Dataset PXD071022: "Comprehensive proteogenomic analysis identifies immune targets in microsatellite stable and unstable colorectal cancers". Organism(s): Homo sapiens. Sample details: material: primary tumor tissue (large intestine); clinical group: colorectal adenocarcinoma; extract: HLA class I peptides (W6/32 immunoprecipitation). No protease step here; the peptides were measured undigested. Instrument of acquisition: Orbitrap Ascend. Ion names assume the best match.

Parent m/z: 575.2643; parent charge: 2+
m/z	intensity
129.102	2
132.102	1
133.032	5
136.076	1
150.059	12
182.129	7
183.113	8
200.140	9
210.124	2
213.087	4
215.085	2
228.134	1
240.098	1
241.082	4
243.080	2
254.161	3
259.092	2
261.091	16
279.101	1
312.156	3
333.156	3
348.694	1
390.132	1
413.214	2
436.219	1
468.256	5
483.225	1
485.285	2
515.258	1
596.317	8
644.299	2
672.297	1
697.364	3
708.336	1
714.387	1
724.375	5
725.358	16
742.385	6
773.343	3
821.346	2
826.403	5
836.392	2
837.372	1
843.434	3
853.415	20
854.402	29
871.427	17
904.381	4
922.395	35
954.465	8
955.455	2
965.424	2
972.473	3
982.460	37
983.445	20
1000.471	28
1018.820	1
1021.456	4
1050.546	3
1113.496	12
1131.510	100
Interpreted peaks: 150.059: y1 +M, 279.101: y2 +E, 821.346: y6, 922.395: y7 +T, 1021.456: y8 +V, 228.134: b2 +QV, 485.285: b4 +TR, 742.385: b6 +QE, 871.427: b7 +E, 436.219: b7²⁺, 1000.471: b8 +E, 261.091: y2-H2O, 390.132: y3-H2O, 904.381: y7-H2O, 210.124: b2-H2O, 312.156: b3-NH3, 468.256: b4-NH3, 596.317: b5-NH3, 724.375: b6-H2O, 725.358: b6-NH3, 853.415: b7-H2O, 854.402: b7-NH3, 982.460: b8-H2O, 983.445: b8-NH3, 200.140: a2, 714.387: a6, 843.434: a7, 972.473: a8, 241.082: int EE-H2O, 259.092: int EE, 515.258: int TRQE
Top candidate: QVTRQEEEM (prob. 0.99)
Modified residues: none; Molecular formula: C45H76N14O19S; Precursor mass error: +0.7 ppm; Bonds covered: 7 of 8; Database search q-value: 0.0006; Protein: Myosin-11 (MYH11, P35749); Position in protein: 846-854; Measured neutral mass: 1148.514 Da; Residues the ladder does not order: Q5-E6